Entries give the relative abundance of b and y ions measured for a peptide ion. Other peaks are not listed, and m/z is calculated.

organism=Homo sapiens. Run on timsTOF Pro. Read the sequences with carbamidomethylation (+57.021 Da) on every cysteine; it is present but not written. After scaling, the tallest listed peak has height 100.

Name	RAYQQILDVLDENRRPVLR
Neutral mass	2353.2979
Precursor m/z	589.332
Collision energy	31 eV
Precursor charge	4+
[324.167, 46] b5²⁺
[380.709, 42] b6²⁺
[391.209, 32] b3
[398.767, 48] y6²⁺
[484.324, 21] y4
[519.267, 48] b4
[520.310, 40] y8²⁺
[544.298, 8] b9²⁺
[577.823, 21] y9²⁺
[634.365, 33] y10²⁺
[647.326, 100] b5
[683.899, 40] y11²⁺
[741.413, 7] y12²⁺
[760.410, 38] b6
[797.955, 28] y13²⁺
[854.497, 23] y14²⁺
[857.947, 16] b14²⁺
[873.494, 14] b7
[988.521, 43] b8

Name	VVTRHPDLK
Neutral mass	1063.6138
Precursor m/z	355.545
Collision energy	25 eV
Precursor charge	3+
[260.197, 66] y2
[375.224, 48] y3
[433.746, 40] y7²⁺
[456.293, 45] b4
[472.277, 100] y4
[483.280, 51] y8²⁺
[593.352, 57] b5
[609.336, 38] y5
[765.437, 23] y6
[805.432, 10] b7
[866.484, 24] y7

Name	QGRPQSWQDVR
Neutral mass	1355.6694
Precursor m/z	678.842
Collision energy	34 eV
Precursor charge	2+
[274.187, 100] y2
[342.188, 54] b3
[517.273, 38] y4
[654.332, 44] b6
[703.352, 36] y5
[790.384, 40] y6
[918.443, 9] y7
[968.470, 63] b8
[1015.496, 39] y8
[1083.497, 59] b9

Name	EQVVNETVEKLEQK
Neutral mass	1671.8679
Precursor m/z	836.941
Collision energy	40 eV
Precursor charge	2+
[258.108, 100] b2
[275.171, 50] y2
[357.177, 44] b3
[404.214, 58] y3
[517.298, 11] y4
[570.288, 24] b5
[645.393, 55] y5
[699.331, 26] b6
[774.436, 42] y6
[873.504, 13] y7
[974.552, 10] y8
[1217.637, 28] y10
[1316.706, 30] y11

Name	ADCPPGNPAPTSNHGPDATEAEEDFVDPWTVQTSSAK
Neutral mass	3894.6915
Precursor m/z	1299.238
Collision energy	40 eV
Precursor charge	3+
[493.262, 27] y5
[598.229, 15] b6
[621.320, 34] y6
[712.272, 88] b7
[720.389, 34] y7
[880.362, 48] b9
[993.916, 58] b20²⁺
[1093.956, 60] b22²⁺
[1104.568, 59] y10
[1158.477, 55] b23²⁺
[1219.595, 34] y11
[1289.525, 12] b25²⁺
[1318.664, 29] y12
[1339.059, 52] b26²⁺
[1396.573, 100] b27²⁺
[1465.732, 60] y13

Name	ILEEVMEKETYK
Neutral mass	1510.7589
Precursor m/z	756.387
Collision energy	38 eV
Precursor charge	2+
[227.175, 100] b2
[310.176, 62] y2
[356.218, 65] b3
[411.224, 31] y3
[485.261, 79] b4
[540.266, 58] y4
[584.329, 30] b5
[668.361, 83] y5
[797.404, 81] y6
[928.444, 48] y7
[1027.513, 62] y8
[1101.550, 30] b9
[1156.555, 69] y9
[1202.597, 15] b10
[1285.598, 45] y10

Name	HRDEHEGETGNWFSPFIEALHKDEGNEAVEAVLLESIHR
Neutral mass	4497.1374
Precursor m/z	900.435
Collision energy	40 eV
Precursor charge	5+
[312.178, 37] y2
[321.172, 48] y5²⁺
[338.152, 61] b5²⁺
[377.714, 40] y6²⁺
[402.673, 31] b6²⁺
[409.194, 37] b3
[425.262, 40] y3
[434.256, 41] y7²⁺
[483.790, 43] y8²⁺
[495.705, 23] b8²⁺
[512.294, 68] y4
[519.309, 17] y9²⁺
[538.237, 24] b4
[546.229, 45] b9²⁺
[574.739, 25] b10²⁺
[583.830, 35] y10²⁺
[631.761, 48] b11²⁺
[633.364, 36] y11²⁺
[641.337, 100] y5
[668.883, 6] y12²⁺
[675.296, 42] b5
[724.801, 59] b12²⁺
[754.421, 39] y6
[790.426, 34] y14²⁺
[798.335, 26] b13²⁺
[804.338, 26] b6
[841.851, 13] b14²⁺
[861.360, 9] b7
[867.505, 65] y7
[883.458, 41] y16²⁺
[890.377, 25] b15²⁺
[963.911, 32] b16²⁺
[966.573, 34] y8
[990.402, 8] b8
[1005.019, 25] y18²⁺
[1037.610, 16] y9
[1073.548, 56] y19²⁺
[1084.975, 40] b18²⁺
[1120.493, 43] b19²⁺
[1130.090, 15] y20²⁺
[1148.472, 16] b10
[1165.609, 6] y21²⁺
[1166.653, 33] y10
[1230.130, 25] y22²⁺
[1265.721, 21] y11
[1336.758, 14] y12
[1360.206, 16] y24²⁺
[1452.249, 56] y26²⁺

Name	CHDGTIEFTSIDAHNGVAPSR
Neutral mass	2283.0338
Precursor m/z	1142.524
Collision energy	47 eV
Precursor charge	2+
[413.124, 19] b3
[430.241, 20] y4
[571.193, 100] b5
[684.277, 36] b6
[1136.581, 41] y11

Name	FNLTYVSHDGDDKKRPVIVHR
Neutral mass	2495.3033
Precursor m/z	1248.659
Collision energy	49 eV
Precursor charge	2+
[623.399, 33] y5
[720.452, 42] y6
[825.414, 13] b7
[1077.500, 12] b9
[1132.743, 12] y9
[1247.770, 32] y10
[1249.548, 100] b11
[1419.818, 55] y12

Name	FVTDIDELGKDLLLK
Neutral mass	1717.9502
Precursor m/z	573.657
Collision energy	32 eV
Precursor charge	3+
[247.144, 12] b2
[260.197, 46] y2
[348.192, 44] b3
[365.247, 76] y6²⁺
[373.281, 23] y3
[450.300, 65] y8²⁺
[463.219, 45] b4
[486.365, 74] y4
[514.821, 70] y9²⁺
[572.335, 92] y10²⁺
[601.392, 71] y5
[628.877, 100] y11²⁺
[686.390, 67] y12²⁺
[691.330, 40] b6
[729.487, 48] y6
[736.914, 82] y13²⁺
[786.508, 82] y7
[786.930, 49] b14²⁺
[820.372, 42] b7
[899.592, 45] y8
[1028.635, 52] y9
[1143.662, 31] y10
[1256.746, 11] y11
[1371.773, 58] y12

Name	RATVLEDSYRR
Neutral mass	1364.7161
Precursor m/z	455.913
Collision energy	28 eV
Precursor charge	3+
[247.645, 100] y3²⁺
[291.161, 47] y4²⁺
[329.193, 43] b3
[331.220, 84] y2
[348.675, 52] y5²⁺
[413.196, 23] y6²⁺
[428.262, 98] b4
[469.738, 74] y7²⁺
[541.346, 71] b5
[569.796, 41] y9²⁺
[581.315, 43] y4
[596.309, 48] b10²⁺
[605.315, 48] y10²⁺
[670.388, 30] b6
[696.342, 65] y5
[785.415, 62] b7
[825.385, 54] y6